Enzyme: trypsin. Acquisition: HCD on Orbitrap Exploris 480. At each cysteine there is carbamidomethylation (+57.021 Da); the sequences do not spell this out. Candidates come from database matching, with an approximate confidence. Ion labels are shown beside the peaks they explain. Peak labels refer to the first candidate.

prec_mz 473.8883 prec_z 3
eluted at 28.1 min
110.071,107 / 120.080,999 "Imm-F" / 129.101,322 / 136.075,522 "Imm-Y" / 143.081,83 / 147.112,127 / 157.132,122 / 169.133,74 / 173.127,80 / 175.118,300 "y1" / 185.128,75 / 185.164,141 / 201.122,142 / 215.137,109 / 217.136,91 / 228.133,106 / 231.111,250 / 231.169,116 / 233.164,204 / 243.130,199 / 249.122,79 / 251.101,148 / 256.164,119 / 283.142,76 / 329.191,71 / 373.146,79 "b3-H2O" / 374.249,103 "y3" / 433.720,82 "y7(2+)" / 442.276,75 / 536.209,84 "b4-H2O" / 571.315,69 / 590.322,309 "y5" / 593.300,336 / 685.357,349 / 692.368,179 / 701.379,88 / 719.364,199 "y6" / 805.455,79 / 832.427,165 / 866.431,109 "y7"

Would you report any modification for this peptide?
No modification to report.

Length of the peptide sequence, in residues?
Residue count: 11.

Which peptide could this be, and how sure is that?
1) QFDYFESEAKR: secure, 99%

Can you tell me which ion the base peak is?
The ion Imm-F accounts for m/z 120.080: the immonium ion of phenylalanine.

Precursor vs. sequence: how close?
Using the theoretical m/z of 473.8895, one obtains an error of -2.5 ppm.